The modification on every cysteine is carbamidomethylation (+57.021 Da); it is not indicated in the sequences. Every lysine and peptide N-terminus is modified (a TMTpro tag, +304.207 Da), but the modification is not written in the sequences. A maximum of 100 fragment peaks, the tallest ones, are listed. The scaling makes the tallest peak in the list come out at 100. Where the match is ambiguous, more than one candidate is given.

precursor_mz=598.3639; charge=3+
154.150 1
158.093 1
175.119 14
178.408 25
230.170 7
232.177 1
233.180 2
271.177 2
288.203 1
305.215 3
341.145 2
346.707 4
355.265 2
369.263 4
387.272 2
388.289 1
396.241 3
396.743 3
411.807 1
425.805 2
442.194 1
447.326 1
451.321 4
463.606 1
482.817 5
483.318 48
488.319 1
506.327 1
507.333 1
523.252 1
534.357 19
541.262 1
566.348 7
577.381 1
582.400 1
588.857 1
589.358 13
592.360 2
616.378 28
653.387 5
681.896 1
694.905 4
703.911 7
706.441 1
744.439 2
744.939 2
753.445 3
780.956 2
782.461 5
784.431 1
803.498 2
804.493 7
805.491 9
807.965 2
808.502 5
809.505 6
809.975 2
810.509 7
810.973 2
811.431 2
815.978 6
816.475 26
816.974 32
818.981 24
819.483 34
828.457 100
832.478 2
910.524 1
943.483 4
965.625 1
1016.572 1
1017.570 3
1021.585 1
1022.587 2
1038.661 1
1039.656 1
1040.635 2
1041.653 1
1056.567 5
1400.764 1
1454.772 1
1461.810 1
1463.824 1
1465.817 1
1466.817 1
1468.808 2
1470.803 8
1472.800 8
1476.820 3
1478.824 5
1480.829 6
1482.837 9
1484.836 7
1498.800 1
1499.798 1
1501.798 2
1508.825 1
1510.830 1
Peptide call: KIDPDQTVIR
Match confidence: 0.99
Molecular formula: C67[13C]14H139N17[15N]4O23 | Precursor mass error: -0.3 ppm | Intensity explained: 43% | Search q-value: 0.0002
Interpreted peaks: 175.119 (y(1)); 288.203 (y(2)); 387.272 (y(3)); 488.319 (y(4)); 616.378 (y(5)); 828.457 (y(7)); 943.483 (y(8)); 1056.567 (y(9)); 369.263 (b(1)^2); 425.805 (b(2)^2); 965.625 (b(3)); 483.318 (b(3)^2); 589.358 (b(5)^2); 653.387 (b(6)^2); 703.911 (b(7)^2); 753.445 (b(8)^2); 158.093 (y(1)-17); 271.177 (y(2)-17); 811.431 (y(7)-17); 694.905 (b(7)-18^2); 744.439 (b(8)-18^2); 592.360 (precursor-18^3); 341.145 (PDQ internal); 442.194 (PDQT internal); 541.262 (PDQTV internal); 305.215 (tag ion); 744.939 (b(8)-18^2 iso1)

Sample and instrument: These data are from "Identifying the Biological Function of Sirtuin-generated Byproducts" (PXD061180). Species: Homo sapiens. Recorded for this sample: strain: HCT116; material: cell lysate; extract: soluble fraction after 48-58 °C heat gradient; multiplexed treatments: water control, O-acetyl-ADP-ribose, ADP-ribose, nicotinamide, NAD, AMP (1 mM each). Peptides were produced with trypsin as the protease. Fragmentation: HCD; instrument: Orbitrap Fusion Lumos.